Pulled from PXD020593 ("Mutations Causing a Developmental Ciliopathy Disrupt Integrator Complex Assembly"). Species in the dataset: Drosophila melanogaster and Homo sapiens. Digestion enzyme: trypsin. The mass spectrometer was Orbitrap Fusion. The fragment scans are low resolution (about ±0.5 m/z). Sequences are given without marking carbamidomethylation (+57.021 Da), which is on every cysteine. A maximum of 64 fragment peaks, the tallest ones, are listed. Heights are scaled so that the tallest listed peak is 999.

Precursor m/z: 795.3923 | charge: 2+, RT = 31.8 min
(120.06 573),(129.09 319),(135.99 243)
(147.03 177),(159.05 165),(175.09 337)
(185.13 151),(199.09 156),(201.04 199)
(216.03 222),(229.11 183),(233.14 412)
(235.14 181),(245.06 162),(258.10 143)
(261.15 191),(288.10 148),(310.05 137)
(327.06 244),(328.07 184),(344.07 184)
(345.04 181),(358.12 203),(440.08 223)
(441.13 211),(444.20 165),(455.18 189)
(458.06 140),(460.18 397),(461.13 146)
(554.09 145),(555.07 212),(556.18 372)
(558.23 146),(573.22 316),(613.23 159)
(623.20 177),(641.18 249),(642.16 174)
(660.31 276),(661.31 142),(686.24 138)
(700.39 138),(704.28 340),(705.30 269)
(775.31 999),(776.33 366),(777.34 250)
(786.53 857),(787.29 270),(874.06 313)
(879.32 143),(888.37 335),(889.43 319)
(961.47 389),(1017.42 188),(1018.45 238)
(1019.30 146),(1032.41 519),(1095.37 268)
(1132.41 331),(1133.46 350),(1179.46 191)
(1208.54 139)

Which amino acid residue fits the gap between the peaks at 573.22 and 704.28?
A residue mass of 131.04, that of methionine (M), matches the observed gap of 131.06.

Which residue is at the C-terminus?
R (arginine).

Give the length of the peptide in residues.
A total of 14 residues.

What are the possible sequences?
QSELDELAMLGIDR (almost certain)

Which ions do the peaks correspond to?
175.09 = y1, 216.03 = b2, 327.06 = b3-H2O, 345.04 = b3, 440.08 = b4-H2O, 458.06 = b4, 460.18 = y4, 461.13 = y4 13C, 555.07 = b5-H2O, 556.18 = b5-NH3 or y5-NH3, 573.22 = y5, 623.20 = y11^2, 686.24 = y6-H2O, 704.28 = y6, 775.31 = y7, 776.33 = y7 13C, 786.53 = precursor-H2O^2, 888.37 = y8, 1017.42 = y9, 1132.41 = y10

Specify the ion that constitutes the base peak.
For m/z 775.31, the assignment is y7: the last 7 residues (AMLGIDR), charge 1+.

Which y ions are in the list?
y1, y4, y5, y6, y7, y8, y9, y10 and y11.

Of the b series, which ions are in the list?
b2, b3 and b4.